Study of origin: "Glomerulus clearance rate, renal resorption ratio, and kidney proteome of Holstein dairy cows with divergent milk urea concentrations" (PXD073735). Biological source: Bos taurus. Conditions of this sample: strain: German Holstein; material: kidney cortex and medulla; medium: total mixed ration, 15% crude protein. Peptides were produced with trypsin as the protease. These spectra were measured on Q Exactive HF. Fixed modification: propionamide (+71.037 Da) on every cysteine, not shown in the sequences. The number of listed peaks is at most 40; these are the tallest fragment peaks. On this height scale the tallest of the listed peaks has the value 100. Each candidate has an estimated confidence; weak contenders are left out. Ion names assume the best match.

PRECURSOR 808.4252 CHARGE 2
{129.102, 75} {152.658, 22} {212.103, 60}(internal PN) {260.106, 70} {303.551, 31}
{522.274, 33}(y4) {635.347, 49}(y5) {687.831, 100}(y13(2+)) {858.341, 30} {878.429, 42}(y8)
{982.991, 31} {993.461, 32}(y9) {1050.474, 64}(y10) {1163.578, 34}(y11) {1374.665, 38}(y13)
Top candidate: LKPNLGN[Deamidated]GADLPSYR [high, 98%]
Mods: deamidation on N7; Monoisotopic mass: 1614.8366 Da; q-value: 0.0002; From protein: Nuclear migration protein nudC (NUDC, Q17QG2); Location: 160-174; Taxon: Bos taurus; Precursor neutral mass: 1614.836 Da; Order not shown by the fragments: L1-K2, P3-N4, G8-D10, P12-R15